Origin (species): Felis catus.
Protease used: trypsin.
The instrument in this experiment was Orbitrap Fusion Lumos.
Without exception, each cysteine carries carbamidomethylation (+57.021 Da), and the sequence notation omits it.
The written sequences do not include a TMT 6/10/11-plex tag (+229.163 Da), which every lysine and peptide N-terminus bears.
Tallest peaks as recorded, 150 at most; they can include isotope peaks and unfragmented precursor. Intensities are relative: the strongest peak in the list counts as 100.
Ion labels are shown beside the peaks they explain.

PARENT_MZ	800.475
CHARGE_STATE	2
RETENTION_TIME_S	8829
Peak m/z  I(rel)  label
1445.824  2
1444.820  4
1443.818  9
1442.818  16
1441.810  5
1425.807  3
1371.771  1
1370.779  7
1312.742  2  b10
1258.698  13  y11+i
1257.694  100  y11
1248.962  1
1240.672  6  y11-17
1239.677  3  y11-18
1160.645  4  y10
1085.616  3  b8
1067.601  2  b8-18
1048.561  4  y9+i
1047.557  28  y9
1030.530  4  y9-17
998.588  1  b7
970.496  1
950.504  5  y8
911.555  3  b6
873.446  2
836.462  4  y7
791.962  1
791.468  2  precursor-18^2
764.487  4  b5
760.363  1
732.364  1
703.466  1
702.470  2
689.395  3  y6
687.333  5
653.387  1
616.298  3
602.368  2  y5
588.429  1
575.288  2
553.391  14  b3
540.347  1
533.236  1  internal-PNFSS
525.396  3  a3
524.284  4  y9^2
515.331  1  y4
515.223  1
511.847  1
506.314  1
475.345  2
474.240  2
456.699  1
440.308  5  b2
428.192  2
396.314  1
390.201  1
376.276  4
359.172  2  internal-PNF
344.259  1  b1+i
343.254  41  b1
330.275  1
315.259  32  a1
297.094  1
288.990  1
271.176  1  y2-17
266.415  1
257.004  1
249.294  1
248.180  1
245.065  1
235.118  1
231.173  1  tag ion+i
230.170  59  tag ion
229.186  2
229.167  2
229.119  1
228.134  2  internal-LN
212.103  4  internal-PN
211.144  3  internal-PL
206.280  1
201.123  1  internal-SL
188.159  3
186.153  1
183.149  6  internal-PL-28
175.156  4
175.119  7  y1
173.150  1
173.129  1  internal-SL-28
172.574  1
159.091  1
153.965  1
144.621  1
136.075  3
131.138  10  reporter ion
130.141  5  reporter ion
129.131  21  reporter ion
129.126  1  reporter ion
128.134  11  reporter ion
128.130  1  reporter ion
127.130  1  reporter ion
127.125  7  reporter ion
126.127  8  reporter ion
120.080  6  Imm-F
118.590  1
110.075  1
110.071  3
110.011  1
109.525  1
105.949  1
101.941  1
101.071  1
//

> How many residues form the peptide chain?
Peptide length = 12 residues.

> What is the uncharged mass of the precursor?
Result 1598.935 Da; calc: (m/z − 1.00728) × 2.

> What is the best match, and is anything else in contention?
LPLPNFSSLNLR
Conf.: 99%
Next best: n/a

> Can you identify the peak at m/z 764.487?
At m/z 764.487 the ion is b5, which denotes the first 5 residues (LPLPN), charge 1+.

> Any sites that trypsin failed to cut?
It has none.

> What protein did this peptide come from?
Vimentin (VIM, A0ABI7YXG4), residues 413 to 424.